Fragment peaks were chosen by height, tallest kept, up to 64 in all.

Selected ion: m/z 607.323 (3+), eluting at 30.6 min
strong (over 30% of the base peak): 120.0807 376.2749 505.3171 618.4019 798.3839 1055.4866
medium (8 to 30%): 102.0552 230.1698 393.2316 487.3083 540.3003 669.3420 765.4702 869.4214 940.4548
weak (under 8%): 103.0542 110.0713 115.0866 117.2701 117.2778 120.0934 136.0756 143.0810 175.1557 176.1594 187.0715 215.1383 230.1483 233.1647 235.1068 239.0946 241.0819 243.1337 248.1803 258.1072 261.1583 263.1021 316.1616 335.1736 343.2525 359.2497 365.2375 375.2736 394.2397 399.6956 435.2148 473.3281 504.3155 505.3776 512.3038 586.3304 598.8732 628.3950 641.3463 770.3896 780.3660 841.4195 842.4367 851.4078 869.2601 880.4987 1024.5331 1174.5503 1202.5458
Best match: [TMT6plex]-YFEEAADFIEK[TMT6plex] (prob. 0.99)
Modified residues: a TMT 6/10/11-plex tag on the N-terminus and a TMT 6/10/11-plex tag on K11; Chemical formula: C80[13C]8H128N14[15N]2O25; Calculated mass: 1818.9446 Da; Share of listed intensity explained: 89%; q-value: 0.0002; Protein match: Dual specificity protein phosphatase (DUSP3, A0A1D5PI23); Residues: 100-110; Organism: Gallus gallus; Observed mass: 1818.947 Da
Labelled peaks: y2 at 505.3171, F immonium at 120.0807, b7 at 1055.4866, b4 at 798.3839, y1 at 376.2749, y3 at 618.4019, cleaved tag at 230.1698, b5 at 869.4214, b3 at 669.3420, b2 at 540.3003, b1 at 393.2316, E immonium at 102.0552, y2-H2O at 487.3083, y4 at 765.4702, b6 at 940.4548, int. DF-CO at 235.1068, y5 at 880.4987, a4 at 770.3896, b8 at 1202.5458, int. FI-CO at 233.1647, int. AAD at 258.1072, int. DF at 263.1021, int. IE-CO at 215.1383, a3 at 641.3463, int. AD at 187.0715, a1 at 365.2375, int. AA at 143.0810, a8 at 1174.5503, b5-H2O at 851.4078, Y immonium at 136.0756, a2 at 512.3038, int. AA-CO at 115.0866, int. IE at 243.1337, int. FI at 261.1583, y1-NH3 at 359.2497

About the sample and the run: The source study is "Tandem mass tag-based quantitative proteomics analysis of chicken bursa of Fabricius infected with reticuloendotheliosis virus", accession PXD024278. The sample was taken from Gallus gallus. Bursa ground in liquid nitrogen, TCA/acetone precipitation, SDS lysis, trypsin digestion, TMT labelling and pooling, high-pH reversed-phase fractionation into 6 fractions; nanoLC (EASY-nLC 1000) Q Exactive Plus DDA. Sample details: strain: specific-pathogen-free chicken; material: bursa of Fabricius; fraction: 5. Proteins were proteolysed with trypsin. Instrument: Q Exactive Plus, HCD.